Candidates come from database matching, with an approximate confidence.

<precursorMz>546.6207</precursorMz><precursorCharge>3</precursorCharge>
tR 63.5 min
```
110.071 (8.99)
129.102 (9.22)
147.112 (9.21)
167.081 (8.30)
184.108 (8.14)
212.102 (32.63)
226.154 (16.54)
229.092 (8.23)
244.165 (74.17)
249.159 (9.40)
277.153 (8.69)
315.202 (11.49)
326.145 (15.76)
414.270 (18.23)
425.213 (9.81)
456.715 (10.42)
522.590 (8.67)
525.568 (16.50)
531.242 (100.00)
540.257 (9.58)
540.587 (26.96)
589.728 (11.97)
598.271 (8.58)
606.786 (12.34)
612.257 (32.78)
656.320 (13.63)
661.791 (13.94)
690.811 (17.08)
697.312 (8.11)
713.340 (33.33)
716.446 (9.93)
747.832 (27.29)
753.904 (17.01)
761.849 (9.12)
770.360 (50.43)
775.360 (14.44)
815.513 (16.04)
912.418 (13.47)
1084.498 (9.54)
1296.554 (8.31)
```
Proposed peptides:
1. MPSRFPPAVFYTPK (weak, 60%)
Observed mass: 1636.840 Da
Ion assignments: 244.165 is y2 | 753.904 is y13 2+ | 226.154 is y2-H2O | 129.102 is y1-H2O | 147.112 is y1

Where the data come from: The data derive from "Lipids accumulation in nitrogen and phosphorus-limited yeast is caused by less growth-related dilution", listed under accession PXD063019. Species in the dataset: Yarrowia lipolytica and Rhodotorula toruloides. Sample details: strain: IFO0880; material: cells; method: label-free data-dependent acquisition, Orbitrap Fusion Lumos. Peptides were produced with trypsin as the protease. Note that fragmentation was by HCD.